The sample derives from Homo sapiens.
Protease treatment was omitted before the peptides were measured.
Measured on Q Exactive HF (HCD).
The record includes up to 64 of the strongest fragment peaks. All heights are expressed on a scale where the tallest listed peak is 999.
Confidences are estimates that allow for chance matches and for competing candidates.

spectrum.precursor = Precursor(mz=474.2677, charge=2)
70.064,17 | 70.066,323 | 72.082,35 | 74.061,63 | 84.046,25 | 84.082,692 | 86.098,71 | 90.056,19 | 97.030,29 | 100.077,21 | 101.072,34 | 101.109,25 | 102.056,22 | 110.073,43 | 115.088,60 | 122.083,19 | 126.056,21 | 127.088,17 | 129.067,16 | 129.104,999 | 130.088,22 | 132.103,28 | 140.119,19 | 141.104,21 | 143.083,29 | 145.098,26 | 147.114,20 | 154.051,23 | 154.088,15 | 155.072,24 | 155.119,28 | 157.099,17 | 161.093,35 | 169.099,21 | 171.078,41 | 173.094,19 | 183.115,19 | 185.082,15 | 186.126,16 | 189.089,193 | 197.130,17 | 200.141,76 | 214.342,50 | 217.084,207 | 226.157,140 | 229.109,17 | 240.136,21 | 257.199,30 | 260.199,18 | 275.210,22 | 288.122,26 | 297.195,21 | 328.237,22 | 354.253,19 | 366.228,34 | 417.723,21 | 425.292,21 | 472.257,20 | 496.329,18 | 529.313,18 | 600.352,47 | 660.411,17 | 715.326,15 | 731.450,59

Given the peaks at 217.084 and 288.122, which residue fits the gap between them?
Difference 71.038, in line with alanine (A) (residue mass 71.037).

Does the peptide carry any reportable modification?
Negative.

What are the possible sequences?
  SEASKNAKL 85%
  SEALASTRI 15%

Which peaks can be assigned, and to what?
84.082 = immonium K-NH3 | 217.084 = b2 | 189.089 = a2 | 86.098 = immonium L/I | 731.450 = y7 | 366.228 = y7++ | 132.103 = y1 | 288.122 = b3 | 84.046 = immonium E-H2O | 101.109 = immonium K | 102.056 = immonium E | 260.199 = y2 | 660.411 = y6